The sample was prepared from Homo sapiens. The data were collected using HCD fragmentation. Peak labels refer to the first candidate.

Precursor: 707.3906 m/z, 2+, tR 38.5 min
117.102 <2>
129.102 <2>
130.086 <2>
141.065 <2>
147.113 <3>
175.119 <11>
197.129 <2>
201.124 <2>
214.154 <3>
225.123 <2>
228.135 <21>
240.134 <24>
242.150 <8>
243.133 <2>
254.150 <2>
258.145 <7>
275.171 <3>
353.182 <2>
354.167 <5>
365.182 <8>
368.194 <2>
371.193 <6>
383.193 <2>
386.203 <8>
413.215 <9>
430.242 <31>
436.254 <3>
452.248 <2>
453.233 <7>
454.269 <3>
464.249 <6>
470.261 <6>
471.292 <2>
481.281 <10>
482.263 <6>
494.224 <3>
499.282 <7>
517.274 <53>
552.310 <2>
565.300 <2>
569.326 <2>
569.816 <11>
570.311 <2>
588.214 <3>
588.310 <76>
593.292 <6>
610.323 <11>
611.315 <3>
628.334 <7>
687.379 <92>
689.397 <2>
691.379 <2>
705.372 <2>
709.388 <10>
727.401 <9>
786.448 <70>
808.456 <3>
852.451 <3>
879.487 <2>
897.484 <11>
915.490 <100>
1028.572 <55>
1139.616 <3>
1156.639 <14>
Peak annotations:
175.119,y1
430.242,y4
517.274,y5
588.310,y6
687.379,y7
786.448,y8
915.490,y9
1028.572,y10
1156.639,y11
258.145,b3
386.203,b4
628.334,b6
727.401,b7
413.215,y4-NH3
897.484,y9-H2O
1139.616,y11-NH3
569.816,y11-H2O²⁺
570.311,y11-NH3²⁺
141.065,b2-H2O
240.134,b3-H2O
368.194,b4-H2O
481.281,b5-H2O
482.263,b5-NH3
610.323,b6-H2O
709.388,b7-H2O
808.456,b8-H2O
879.487,b9-H2O
201.124,internal TV
214.154,internal QL-CO
225.123,internal LE-H2O
228.135,internal VQ
242.150,internal QL
243.133,internal LE
353.182,internal QLE-H2O
371.193,internal QLE
470.261,internal VQLE
Possible sequences:
#1 GTVQLEVVASPASR: almost certain
Formula: C60H104N18O21; Calculated mass: 1412.7623 Da; Share of listed intensity explained: 88%; Observed mass: 1412.767 Da; Order taken from the database: G1-V3, P11-S13